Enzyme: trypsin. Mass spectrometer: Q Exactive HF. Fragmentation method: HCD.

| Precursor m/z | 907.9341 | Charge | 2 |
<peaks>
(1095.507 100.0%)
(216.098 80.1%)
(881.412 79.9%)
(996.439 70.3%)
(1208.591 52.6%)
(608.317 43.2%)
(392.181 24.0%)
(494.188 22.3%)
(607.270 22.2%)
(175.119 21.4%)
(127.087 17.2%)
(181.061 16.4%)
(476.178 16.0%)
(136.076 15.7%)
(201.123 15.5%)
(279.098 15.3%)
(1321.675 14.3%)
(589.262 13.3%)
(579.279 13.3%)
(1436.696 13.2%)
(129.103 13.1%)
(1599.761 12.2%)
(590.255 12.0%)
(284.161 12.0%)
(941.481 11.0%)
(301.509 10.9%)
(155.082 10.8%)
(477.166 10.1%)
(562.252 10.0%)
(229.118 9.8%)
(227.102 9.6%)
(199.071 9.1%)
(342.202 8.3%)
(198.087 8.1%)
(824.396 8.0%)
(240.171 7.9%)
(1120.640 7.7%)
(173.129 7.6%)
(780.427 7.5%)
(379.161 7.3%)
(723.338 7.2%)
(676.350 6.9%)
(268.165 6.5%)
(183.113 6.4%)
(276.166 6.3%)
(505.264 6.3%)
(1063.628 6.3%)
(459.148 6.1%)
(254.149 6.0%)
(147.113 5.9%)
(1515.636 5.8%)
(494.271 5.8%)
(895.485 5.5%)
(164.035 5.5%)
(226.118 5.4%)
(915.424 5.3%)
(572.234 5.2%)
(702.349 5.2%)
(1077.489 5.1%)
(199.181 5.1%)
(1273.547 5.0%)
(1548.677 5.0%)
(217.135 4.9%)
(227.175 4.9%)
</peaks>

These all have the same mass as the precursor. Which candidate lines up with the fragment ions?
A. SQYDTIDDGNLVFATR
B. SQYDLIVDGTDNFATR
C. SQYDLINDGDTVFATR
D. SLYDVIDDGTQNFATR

Choose B, SQYDLIVDGTDNFATR.

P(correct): 99%
Annotated peaks:
y1	175.119
y2	276.166
y4	494.271
y5	608.317
y6	723.338
y7	824.396
y8	881.412
y9	996.439
y10	1095.507
y11	1208.591
y12	1321.675
y13	1436.696
y14	1599.761
b2	216.098
b3	379.161
b4	494.188
b5	607.270
y10-18	1077.489
b2-18	198.087
b2-17	199.071
b4-18	476.178
b4-17	477.166
b5-18	589.262
b6-18	702.349
a5	579.279
int LI-28	199.181
int DL-28	201.123
int LI	227.175
int DL	229.118
int YD	279.098
int DLI	342.202
int YDL	392.181
int YDLI	505.264
immonium Y	136.076